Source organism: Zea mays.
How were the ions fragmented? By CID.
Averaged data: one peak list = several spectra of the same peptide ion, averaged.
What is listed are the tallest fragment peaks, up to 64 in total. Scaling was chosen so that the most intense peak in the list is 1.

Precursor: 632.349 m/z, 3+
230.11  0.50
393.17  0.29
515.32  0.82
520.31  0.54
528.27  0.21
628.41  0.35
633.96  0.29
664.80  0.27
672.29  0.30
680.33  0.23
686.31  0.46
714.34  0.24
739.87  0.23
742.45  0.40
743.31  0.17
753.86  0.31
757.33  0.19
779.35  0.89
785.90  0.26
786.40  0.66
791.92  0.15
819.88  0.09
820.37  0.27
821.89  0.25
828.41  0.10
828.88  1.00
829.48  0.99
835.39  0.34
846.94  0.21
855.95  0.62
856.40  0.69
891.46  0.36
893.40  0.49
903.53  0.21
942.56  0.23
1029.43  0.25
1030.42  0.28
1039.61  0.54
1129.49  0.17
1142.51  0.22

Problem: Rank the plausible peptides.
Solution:
1) LAQFC(cam)HVPISNIINLR: 99%

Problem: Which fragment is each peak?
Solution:
515.32 y4
520.31 y9 2+
628.41 y5
742.45 y6
757.33 b6
791.92 y13 2+
828.41 a7
829.48 y7
846.94 y14-H2O 2+
855.95 y14 2+
856.40 b7
891.46 y15 2+
942.56 y8
1039.61 y9

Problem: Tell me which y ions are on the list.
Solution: y4, y5, y6, y7, y8, y9, y13, y14 and y15.

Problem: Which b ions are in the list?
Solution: b6 and b7.